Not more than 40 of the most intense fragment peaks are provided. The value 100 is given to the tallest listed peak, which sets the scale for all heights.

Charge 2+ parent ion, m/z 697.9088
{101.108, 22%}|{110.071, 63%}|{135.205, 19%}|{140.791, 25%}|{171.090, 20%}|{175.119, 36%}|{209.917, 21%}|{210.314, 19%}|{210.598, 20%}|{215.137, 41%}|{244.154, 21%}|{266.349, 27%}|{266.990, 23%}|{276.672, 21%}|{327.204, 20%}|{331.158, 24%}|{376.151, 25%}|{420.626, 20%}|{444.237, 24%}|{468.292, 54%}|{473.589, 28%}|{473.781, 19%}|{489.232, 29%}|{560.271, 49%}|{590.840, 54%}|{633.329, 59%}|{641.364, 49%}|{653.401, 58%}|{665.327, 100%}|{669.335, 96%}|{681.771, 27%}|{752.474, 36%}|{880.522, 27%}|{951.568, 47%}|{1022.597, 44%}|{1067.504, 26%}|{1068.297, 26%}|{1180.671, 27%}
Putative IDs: {"LTSAAAQVGKPVPR": "99%"}
Monoisotopic mass: 1393.8041 Da
Error: -0.8 ppm
Explained intensity: 40%
Bonds covered: 9 of 13
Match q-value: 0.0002
Ion assignments: 101.108 immonium K | 175.119 y1 | 215.137 b2 | 331.158 int. TSAA | 444.237 b5 | 468.292 y4 | 590.840 y12(2+) | 641.364 y13(2+) | 653.401 y6 | 752.474 y7 | 880.522 y8 | 951.568 y9 | 1022.597 y10 | 1180.671 y12

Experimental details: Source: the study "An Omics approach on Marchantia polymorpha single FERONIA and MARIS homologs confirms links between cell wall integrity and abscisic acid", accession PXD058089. Sample organism: Marchantia polymorpha. The proteins had been digested by trypsin. Instrument = Q Exactive Plus; fragmentation = HCD.